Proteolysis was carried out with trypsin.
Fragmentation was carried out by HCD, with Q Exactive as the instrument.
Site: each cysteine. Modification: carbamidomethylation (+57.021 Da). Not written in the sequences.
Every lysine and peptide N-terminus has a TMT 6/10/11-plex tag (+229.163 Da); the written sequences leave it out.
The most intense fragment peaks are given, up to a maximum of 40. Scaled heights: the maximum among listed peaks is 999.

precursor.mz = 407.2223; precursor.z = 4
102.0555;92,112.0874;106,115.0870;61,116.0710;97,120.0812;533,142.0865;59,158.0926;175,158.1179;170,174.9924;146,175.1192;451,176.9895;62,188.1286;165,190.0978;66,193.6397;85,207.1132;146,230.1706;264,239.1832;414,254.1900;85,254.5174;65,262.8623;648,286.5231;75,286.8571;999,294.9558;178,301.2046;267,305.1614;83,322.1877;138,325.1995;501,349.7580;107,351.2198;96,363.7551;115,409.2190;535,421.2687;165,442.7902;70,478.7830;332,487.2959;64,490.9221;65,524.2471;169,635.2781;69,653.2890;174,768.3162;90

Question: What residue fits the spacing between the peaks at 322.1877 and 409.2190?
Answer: Difference 87.0313, in line with serine (S) (residue mass 87.0320).

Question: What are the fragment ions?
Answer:
102.0555	imm. E
112.0874	imm. R-NH3
120.0812	imm. F
158.0926	y1-NH3
175.1192	y1
193.6397	b1(2+)
230.1706	cleaved tag
286.8571	b3(3+)
305.1614	y2-NH3
322.1877	y2
325.1995	b4(3+)
363.7551	b2-NH3(2+)
409.2190	y3
421.2687	b3-NH3(2+)
478.7830	b4-NH3(2+)
487.2959	b4(2+)
524.2471	y4
635.2781	y5-H2O
653.2890	y5
768.3162	y6

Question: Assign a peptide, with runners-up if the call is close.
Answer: RKDDEDSFR
Confidence: firm

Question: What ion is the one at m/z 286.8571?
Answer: You are looking at b3(3+) at m/z 286.8571, which corresponds to the first 3 residues (RKD), charge 3+.

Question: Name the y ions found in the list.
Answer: y1, y2, y3, y4, y5 and y6.

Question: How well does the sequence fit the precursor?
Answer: The computed m/z is 407.2216; the error is therefore +1.6 ppm.